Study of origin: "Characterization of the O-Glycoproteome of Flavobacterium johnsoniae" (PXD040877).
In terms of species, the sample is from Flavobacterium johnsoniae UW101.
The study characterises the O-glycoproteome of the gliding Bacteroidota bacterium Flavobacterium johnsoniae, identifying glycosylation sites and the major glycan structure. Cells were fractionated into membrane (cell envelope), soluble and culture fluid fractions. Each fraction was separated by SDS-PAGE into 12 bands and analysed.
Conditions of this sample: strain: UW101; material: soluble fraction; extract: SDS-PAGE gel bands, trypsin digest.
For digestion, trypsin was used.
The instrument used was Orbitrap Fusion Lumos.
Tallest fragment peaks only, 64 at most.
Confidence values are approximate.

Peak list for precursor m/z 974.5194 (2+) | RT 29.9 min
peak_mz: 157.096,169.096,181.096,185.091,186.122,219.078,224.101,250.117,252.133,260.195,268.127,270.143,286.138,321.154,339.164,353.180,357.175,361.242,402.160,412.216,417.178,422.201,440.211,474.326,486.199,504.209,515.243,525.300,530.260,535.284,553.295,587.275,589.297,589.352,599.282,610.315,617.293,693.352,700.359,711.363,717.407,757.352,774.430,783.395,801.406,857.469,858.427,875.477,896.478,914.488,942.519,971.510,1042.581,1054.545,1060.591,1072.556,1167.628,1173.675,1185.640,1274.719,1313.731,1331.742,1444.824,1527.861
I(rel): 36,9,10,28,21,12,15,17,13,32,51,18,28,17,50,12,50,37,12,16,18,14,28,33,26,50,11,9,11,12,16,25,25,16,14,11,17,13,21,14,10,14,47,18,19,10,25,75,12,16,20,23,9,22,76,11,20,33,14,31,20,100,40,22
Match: SPTAM(+15.99)LGTIK(+57.02)TGQDLTIK
Confidence in the match: 90%
Precursor error: -5.4 ppm | Explained intensity: 76% | Backbone bonds with an ion: 15 of 17 | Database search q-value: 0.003 | Source protein: Lipid/polyisoprenoid-binding YceI-like domain-containing protein (Fjoh_1780, A5FJ04) | Residues whose order the peaks leave open: S1-P2, I17-K18
Interpreted peaks: 157.096 (a2); 185.091 (b2); 219.078 (AM(+15.99) internal); 252.133 (PTA-H2O internal); 260.195 (y2); 268.127 (b3-H2O); 270.143 (PTA internal); 286.138 (b3); 339.164 (b4-H2O); 357.175 (b4); 361.242 (y3); 402.160 (TGQD internal); 417.178 (PTAM(+15.99) internal); 440.211 (b5-CH4SO); 474.326 (y4); 486.199 (b5-H2O); 504.209 (b5); 530.260 (PTAM(+15.99)L internal); 553.295 (b6-CH4SO); 589.297 (a6); 589.352 (y5); 599.282 (b6-H2O); 610.315 (b7-CH4SO); 617.293 (b6); 711.363 (b8-CH4SO); 717.407 (y6); 757.352 (b8-H2O); 774.430 (y7); 857.469 (y8-H2O); 875.477 (y8); 942.519 (prec-CH4SO 2+); 1042.581 (y9-H2O); 1060.591 (y9); 1167.628 (b12-CH4SO); 1173.675 (y10); 1274.719 (y11); 1313.731 (y12-H2O); 1331.742 (y12); 1444.824 (y13); 1527.861 (y14-CH4SO)